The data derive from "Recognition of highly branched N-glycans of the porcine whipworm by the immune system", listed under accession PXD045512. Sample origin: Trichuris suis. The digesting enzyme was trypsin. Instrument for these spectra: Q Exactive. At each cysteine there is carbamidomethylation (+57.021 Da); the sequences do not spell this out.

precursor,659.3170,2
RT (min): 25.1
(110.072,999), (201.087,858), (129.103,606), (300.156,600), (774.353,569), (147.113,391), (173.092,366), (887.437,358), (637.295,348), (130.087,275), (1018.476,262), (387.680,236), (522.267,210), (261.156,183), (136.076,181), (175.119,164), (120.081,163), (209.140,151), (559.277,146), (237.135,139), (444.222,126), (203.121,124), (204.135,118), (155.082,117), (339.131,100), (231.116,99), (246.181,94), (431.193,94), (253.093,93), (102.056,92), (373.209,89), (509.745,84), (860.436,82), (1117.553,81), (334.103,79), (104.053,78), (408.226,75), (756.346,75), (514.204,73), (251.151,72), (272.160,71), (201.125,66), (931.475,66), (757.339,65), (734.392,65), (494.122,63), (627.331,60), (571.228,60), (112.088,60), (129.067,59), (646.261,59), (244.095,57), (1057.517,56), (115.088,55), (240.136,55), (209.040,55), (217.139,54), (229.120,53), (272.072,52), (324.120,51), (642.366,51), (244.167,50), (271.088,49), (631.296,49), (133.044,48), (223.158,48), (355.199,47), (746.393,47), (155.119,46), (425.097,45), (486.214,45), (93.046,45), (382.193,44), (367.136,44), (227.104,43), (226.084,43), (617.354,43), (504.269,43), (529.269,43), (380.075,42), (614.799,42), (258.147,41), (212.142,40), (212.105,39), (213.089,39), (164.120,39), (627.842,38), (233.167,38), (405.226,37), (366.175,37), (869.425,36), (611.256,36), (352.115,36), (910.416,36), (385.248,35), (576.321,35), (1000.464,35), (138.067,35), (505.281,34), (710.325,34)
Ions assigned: y1 +K at 147.113 | y2 +G at 204.135 | y3 +G at 261.156 | y4 +F at 408.226 | y5 +N at 522.267 | y6 +D at 637.295 | y7 +H at 774.353 | y7++ at 387.680 | y8 +L at 887.437 | y8++ at 444.222 | y9 +M at 1018.476 | y9++ at 509.745 | y10 +V at 1117.553 | y10++ at 559.277 | b2 +AE at 201.087 | b3 +V at 300.156 | b4 +M at 431.193 | b8 at 910.416 | y1-H2O at 129.103 | y1-NH3 at 130.087 | y7-H2O at 756.346 | y8-H2O at 869.425 | y9-H2O at 1000.464 | y11-H2O++ at 614.799 | a2 at 173.092 | a3 at 272.160 | EV-CO internal at 201.125 | VM-CO internal at 203.121 | LH-CO internal at 223.158 | EV internal at 229.120 | VM internal at 231.116 | LH internal at 251.151 | HD internal at 253.093 | LHD internal at 366.175 | HDN internal at 367.136 | MLH internal at 382.193 | HDNF internal at 514.204 | Imm-E at 102.056 | Imm-M at 104.053 | Imm-H at 110.072 | Imm-F at 120.081
Candidate: AEVMLHDNFGGK
Confidence: secure, 99%
Alternative assignments: none close
Formula: C57H88N16O18S
Precursor mass error: +0.9 ppm
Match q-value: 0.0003
Protein: GDP-fucose protein O-fucosyltransferase 2 (M513_01397, A0A085MKI1)
Position in protein: 202-213
Species: Trichuris suis